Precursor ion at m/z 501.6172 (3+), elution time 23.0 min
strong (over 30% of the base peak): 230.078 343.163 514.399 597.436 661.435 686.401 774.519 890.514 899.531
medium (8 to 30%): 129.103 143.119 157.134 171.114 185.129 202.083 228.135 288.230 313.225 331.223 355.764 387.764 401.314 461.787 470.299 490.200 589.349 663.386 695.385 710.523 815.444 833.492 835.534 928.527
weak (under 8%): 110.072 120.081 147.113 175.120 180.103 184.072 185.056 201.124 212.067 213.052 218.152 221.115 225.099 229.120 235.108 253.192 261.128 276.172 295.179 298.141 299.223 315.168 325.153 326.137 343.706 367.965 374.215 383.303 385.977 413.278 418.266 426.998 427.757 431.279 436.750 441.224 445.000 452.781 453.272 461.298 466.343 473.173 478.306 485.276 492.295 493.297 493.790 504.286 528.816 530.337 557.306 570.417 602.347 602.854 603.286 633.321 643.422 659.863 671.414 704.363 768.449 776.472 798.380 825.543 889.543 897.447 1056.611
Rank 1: IAN(+0.98)FKIEPPGLFR [99%]
Modified residues: deamidation on N3; Chemical formula: C72H111N17O18; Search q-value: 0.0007; From protein: DNA topoisomerase 1 (TOP1, P11387); Measured neutral mass: 1501.830 Da
Matched peaks: immonium F (120.081); a2 (157.134); y1 (175.120); b2 (185.129); y5²⁺ (295.179); y6²⁺ (343.706); y4 (492.295); y9²⁺ (528.816); b5-H2O (557.306); y5 (589.349); y10²⁺ (602.347); y10²⁺+i (602.854); y11²⁺ (659.863); y6 (686.401); y12²⁺ (695.385); y7 (815.444); y8 (928.527)

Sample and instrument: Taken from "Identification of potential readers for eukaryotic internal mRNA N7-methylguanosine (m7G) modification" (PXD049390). Sample organism: Homo sapiens. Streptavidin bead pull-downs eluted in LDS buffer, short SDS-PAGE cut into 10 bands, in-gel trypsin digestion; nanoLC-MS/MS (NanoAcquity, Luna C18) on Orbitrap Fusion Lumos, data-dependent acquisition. The sample: strain: HepG2; material: cell lysate; extract: biotinylated RNA probe streptavidin pull-down; fraction: gel band 03. The digesting enzyme was trypsin. Instrument of acquisition: Orbitrap Fusion Lumos.